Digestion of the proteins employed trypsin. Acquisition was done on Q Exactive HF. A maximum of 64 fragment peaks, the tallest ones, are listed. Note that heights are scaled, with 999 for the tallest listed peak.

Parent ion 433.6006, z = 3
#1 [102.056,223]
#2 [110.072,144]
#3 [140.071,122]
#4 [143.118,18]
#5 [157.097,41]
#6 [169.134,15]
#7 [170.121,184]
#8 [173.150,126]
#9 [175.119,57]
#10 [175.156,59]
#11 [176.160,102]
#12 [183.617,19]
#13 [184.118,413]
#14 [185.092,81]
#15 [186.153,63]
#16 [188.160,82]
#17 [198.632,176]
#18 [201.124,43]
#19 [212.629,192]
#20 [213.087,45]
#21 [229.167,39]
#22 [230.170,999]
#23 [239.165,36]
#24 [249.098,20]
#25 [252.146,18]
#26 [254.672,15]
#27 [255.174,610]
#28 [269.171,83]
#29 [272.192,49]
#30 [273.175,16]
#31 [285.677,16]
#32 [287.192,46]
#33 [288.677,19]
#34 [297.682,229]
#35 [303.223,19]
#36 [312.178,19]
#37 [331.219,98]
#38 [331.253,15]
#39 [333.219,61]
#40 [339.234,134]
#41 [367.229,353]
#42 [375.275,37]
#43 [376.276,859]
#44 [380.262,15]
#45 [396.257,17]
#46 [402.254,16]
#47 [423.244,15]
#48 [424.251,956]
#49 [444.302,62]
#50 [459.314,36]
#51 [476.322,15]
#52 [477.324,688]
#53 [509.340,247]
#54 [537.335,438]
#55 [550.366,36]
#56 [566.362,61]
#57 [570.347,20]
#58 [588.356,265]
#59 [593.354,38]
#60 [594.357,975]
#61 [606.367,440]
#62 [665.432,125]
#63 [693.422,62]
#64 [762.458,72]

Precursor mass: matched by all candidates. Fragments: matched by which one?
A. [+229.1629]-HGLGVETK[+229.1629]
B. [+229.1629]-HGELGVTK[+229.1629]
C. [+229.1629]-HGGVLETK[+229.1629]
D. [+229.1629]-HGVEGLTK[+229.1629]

A, i.e. [+229.1629]-HGLGVETK[+229.1629]. Matched ions (b and y): 14 for A, 7 for B, 9 for C and 7 for D.

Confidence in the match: secure
What each peak is:
102.056,immonium E
110.072,immonium H
157.097,GV internal
184.118,b1^2+
212.629,b2^2+
230.170,whole tag
239.165,y2^2+
269.171,b3^2+
288.677,b4-H2O^2+
297.682,b4^2+
339.234,a1
367.229,b1
376.276,y1
396.257,a2
424.251,b2
459.314,y2-H2O
477.324,y2
509.340,a3
537.335,b3
566.362,a4
588.356,y3-H2O
594.357,b4
606.367,y3
665.432,a5
693.422,b5
762.458,y5